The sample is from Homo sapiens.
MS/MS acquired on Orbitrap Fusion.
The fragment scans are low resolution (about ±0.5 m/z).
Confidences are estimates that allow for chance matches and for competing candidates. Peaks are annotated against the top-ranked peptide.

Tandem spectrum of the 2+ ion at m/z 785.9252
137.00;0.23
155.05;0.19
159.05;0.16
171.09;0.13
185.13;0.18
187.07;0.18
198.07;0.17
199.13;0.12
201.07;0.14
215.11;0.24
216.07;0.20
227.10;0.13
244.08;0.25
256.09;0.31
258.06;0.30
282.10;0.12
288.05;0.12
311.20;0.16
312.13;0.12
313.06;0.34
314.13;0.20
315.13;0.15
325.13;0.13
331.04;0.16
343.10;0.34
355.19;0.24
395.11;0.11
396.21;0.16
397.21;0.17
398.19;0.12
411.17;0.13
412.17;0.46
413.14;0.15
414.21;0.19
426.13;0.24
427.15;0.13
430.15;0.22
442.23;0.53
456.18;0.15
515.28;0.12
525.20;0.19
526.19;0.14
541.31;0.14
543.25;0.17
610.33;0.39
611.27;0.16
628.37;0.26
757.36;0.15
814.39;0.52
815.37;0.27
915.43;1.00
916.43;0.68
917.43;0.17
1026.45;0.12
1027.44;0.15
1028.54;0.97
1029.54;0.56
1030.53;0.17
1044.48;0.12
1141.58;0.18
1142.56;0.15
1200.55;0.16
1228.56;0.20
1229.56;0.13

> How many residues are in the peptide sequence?
15 residues.

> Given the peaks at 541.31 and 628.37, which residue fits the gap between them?
The two peaks differ by 87.06; this matches serine (S), residue mass 87.03.

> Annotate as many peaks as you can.
915.43 = y9, 1028.54 = y10, 916.43 = y9+i, 1029.54 = y10+i, 442.23 = y4, 814.39 = y8, 412.17 = b4-H2O, 610.33 = y6-H2O, 343.10 = b3, 256.09 = y2, 815.37 = y8+i, 628.37 = y6, 215.11 = b2, 355.19 = y3, 137.00 = y1-H2O, 430.15 = b4, 1228.56 = y12, 525.20 = b5-H2O, 155.05 = y1, 187.07 = a2, 1141.58 = y11, 543.25 = b5, 1142.56 = y11+i, 757.36 = y7 or b7, 541.31 = y5, 1229.56 = y12+i, 325.13 = b3-H2O, 515.28 = a5

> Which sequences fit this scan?
VDQSILTGESVSVTK[Label:13C(6)15N(2)] (99%)

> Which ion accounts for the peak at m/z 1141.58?
The annotation at m/z 1141.58 is y11, which stands for the last 11 residues (ILTGESVSVTK), charge 1+.